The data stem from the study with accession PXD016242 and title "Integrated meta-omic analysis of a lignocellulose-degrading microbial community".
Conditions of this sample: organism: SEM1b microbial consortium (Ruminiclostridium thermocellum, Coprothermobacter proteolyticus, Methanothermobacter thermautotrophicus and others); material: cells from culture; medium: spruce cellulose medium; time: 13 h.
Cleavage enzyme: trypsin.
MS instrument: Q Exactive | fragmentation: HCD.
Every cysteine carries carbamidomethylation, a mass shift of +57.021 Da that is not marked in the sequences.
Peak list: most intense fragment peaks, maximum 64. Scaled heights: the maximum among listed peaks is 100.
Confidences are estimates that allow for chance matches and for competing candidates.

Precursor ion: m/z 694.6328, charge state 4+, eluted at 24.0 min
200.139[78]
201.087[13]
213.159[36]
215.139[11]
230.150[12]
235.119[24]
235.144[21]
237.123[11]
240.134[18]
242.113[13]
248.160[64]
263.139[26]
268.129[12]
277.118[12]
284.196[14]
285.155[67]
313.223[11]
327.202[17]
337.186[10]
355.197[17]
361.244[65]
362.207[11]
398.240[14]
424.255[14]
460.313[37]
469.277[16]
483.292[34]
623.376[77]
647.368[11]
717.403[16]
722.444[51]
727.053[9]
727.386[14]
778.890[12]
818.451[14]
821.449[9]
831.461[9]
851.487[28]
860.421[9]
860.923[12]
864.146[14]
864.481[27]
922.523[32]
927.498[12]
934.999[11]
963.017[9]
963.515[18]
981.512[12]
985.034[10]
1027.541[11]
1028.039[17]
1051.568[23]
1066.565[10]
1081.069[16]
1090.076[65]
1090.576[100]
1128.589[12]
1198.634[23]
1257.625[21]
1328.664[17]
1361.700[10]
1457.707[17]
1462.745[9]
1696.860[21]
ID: GQVLAKPGSIKPHTYFEAQ[Deamidated]VYVLTK
Confidence in the match: high, 99%
Modifications: deamidation on Q19; Formula: C130H203N31O36; Calculated monoisotopic mass: 2774.5007 Da; Explained intensity: 82%; Taxon: Acetivibrio thermocellus; Observed mass: 2774.502 Da
Peak identities: y19^2 iso1 1090.576, internal AK 200.139, y5 623.376, b3 285.155, y19^2 1090.076, y3 361.244, y2 248.160, y6 722.444, y4 460.313, internal VL 213.159, internal PGSIK 483.292, y8 922.523, y7 851.487, y23^3 iso1 864.481, internal VY 263.139, internal PH 235.119, y9 1051.568, y10 1198.634, internal VY-28 235.144, y14 1696.860, b18^2 iso1 963.515, internal PGSI 355.197, b19^2 iso1 1028.039, b5 469.277, y19-18^2 1081.069, y23^3 864.146, y19^3 iso1 727.386, internal VLA 284.196, b4 398.240, internal PGS 242.113, internal EA 201.087, b17^2 927.498, b3-17 268.129, y2-18 230.150, internal FE 277.118, internal VYV 362.207, internal LAK 313.223, b19^2 1027.541, internal LT 215.139, y11 1361.700, b18^2 963.017, y12 1462.745, b9-17 821.449, y19^3 727.053